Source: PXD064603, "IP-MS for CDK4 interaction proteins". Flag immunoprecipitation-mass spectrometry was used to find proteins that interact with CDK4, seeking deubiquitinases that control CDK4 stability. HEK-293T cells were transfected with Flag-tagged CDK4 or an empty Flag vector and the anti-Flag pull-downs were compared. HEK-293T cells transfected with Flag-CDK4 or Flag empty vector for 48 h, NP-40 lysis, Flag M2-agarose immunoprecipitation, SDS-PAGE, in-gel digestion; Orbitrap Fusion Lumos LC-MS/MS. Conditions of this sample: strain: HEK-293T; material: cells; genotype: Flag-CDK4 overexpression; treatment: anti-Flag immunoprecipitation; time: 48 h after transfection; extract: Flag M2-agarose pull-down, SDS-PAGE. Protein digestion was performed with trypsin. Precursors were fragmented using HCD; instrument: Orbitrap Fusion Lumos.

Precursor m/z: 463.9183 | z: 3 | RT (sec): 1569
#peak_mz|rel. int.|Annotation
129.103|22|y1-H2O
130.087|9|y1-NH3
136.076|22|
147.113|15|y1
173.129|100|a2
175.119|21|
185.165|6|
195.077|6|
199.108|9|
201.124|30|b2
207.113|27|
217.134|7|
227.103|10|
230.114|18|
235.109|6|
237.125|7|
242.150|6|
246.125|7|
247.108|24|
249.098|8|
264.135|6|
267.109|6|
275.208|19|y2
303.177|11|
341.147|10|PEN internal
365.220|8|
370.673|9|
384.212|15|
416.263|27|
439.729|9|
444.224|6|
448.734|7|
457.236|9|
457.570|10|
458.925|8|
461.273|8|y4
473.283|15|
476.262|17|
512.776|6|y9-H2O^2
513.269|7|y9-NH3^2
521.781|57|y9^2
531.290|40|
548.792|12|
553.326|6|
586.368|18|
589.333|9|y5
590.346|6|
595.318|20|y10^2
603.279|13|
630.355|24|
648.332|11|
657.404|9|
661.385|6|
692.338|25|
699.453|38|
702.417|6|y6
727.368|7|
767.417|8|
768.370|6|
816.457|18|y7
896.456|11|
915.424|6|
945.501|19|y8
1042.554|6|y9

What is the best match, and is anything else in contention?
SLFPENLQADKK
Match confidence: 99%